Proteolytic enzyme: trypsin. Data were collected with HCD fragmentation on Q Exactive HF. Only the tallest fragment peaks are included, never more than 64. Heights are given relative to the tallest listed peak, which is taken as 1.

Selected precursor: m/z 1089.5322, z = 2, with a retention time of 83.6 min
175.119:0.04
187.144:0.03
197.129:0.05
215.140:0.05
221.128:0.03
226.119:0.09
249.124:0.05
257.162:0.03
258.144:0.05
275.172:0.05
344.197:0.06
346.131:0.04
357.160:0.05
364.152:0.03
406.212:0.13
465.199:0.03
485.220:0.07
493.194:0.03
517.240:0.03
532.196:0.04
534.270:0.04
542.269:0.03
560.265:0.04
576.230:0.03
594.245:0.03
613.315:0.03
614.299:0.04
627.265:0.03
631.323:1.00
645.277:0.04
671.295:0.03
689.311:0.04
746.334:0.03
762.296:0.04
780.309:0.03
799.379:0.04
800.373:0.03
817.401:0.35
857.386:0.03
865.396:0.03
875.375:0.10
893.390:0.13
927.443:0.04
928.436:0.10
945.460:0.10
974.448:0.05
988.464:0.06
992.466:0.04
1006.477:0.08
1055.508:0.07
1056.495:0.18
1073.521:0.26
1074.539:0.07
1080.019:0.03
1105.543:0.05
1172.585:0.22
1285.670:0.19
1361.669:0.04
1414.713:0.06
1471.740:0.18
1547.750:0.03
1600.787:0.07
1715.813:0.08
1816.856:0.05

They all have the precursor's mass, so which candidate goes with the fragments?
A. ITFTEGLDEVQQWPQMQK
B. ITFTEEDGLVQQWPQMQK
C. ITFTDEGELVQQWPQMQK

Option C, ITFTDEGELVQQWPQMQK. Matches among the b and y ions: 15 for A, 17 for B and 20 for C.

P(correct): 99%
Fragment assignments:
| m/z | ion |
|---|---|
| 187.14 | a2 |
| 197.13 | b2-H2O |
| 215.14 | b2 |
| 221.13 | internal TF-CO |
| 226.12 | internal PQ |
| 249.12 | internal TF |
| 257.16 | y2-H2O |
| 258.14 | y2-NH3 |
| 275.17 | y2 |
| 344.20 | b3-H2O |
| 357.16 | internal PQM |
| 364.15 | internal FTD |
| 406.21 | y3 |
| 465.20 | internal TFTD |
| 485.22 | internal PQMQ |
| 493.19 | internal FTDE |
| 517.24 | y4-NH3 |
| 534.27 | y4 |
| 542.27 | internal VQQW |
| 560.27 | b5-H2O |
| 614.30 | y5-NH3 |
| 631.32 | y5 |
| 689.31 | b6-H2O |
| 746.33 | b7-H2O |
| 800.37 | y6-NH3 |
| 817.40 | y6 |
| 865.40 | a8 |
| 875.38 | b8-H2O |
| 893.39 | b8 |
| 928.44 | y7-NH3 |
| 945.46 | y7 |
| 988.46 | b9-H2O |
| 1006.48 | b9 |
| 1056.50 | y8-NH3 |
| 1073.52 | y8 |
| 1105.54 | b10 |
| 1172.59 | y9 |
| 1285.67 | y10 |
| 1361.67 | b12 |
| 1414.71 | y11 |
| 1471.74 | y12 |
| 1547.75 | b13 |
| 1600.79 | y13 |
| 1715.81 | y14 |
| 1816.86 | y15 |